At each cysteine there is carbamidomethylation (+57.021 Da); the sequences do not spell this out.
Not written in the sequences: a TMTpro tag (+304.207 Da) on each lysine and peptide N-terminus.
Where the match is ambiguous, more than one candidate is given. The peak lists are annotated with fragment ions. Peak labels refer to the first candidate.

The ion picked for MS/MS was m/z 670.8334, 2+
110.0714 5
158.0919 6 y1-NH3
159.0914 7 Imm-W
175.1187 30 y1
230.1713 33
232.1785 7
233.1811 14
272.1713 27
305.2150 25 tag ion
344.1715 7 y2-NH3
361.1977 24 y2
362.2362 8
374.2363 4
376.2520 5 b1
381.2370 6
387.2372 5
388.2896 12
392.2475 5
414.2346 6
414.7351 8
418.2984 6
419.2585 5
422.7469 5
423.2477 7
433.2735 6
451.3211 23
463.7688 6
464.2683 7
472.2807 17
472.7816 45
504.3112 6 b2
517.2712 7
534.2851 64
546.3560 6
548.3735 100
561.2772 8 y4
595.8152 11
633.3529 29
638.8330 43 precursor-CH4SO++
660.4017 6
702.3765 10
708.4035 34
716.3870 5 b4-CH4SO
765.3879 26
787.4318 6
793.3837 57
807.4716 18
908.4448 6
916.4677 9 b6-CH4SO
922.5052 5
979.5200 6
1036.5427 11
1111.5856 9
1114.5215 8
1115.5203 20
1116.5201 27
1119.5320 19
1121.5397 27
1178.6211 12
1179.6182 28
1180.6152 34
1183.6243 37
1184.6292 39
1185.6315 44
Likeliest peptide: AQM[Oxidation]EAEWR
Probability: 90%
Could also be: -
Mods: oxidation on M3; Elemental formula: C51[13C]7H90N14[15N]2O18S; Bond coverage: 5 of 7; Protein match: UPF0488 protein C8orf33 (C8orf33, Q9H7E9); Residues: 168-175; Organism: Homo sapiens

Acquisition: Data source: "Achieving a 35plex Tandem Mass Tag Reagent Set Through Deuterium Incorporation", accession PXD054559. Source organism: Homo sapiens. Sample conditions: material: cells. Protein digestion was performed with trypsin. The technique used to fragment the peptides was HCD.